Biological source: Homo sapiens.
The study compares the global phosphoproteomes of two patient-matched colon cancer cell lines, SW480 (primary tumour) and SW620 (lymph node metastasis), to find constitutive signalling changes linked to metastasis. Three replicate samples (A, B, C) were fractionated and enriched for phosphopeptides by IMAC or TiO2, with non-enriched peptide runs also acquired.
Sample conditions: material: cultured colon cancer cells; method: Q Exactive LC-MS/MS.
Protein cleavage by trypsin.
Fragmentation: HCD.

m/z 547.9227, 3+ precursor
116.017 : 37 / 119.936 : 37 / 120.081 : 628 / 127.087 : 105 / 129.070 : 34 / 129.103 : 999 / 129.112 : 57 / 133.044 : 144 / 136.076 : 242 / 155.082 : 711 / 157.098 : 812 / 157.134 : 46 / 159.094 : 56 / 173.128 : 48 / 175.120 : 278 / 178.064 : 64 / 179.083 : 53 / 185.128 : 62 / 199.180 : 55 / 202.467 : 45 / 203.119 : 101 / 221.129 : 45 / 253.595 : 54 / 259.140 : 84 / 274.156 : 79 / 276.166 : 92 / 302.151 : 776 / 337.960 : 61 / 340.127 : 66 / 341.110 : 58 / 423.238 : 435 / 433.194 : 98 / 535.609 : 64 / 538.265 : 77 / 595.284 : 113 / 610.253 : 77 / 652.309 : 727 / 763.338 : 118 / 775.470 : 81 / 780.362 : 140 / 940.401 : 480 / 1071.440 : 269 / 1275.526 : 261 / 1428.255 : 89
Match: [+43.0058]-IIPGFMC[+57.0215]QGGDFTR - very high
Elemental formula: C71H108N20O21S2
Calculated monoisotopic mass: 1640.7439 Da
Share of listed intensity explained: 83%
Stretches of unproven order: I2-P3, G4-F5
Identified fragments: {"120.081": "Imm-F", "127.087": "int(PG-CO)", "129.103": "a(1)", "133.044": "Imm-C(cam)", "155.082": "int(PG)", "157.098": "b(1)", "175.120": "y(1)", "203.119": "y(3)-H2O²⁺", "259.140": "y(2)-NH3", "276.166": "y(2)", "302.151": "int(PGF)", "423.238": "y(3)", "433.194": "int(PGFM)", "538.265": "y(4)", "595.284": "y(5)", "652.309": "y(6)", "763.338": "y(7)-NH3", "780.362": "y(7)", "940.401": "y(8)", "1071.440": "y(9)", "1275.526": "y(11)"}